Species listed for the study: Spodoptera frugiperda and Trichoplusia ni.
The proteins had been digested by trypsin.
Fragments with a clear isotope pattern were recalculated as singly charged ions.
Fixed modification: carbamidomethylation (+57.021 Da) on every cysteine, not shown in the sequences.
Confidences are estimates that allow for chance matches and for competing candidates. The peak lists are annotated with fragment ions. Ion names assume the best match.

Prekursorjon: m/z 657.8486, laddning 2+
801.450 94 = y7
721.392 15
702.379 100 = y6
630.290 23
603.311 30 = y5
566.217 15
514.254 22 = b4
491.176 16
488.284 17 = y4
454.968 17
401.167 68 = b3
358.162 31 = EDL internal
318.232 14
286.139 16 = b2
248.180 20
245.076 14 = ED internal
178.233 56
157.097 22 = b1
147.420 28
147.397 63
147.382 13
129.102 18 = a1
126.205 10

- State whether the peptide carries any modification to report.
  Yes, the peptide bears carbamylation on the N-terminus.

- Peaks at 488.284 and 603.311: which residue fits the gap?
  The difference is 115.027, which corresponds to aspartate (D), residue mass 115.027.

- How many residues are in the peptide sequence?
  11 amino acid residues.

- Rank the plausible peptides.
  1. [Carbamyl]-LEDLVVDVVDR (confidence 90%)

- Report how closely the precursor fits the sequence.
  Taking 657.8486 as the calculated m/z, the error equals 0.0 ppm.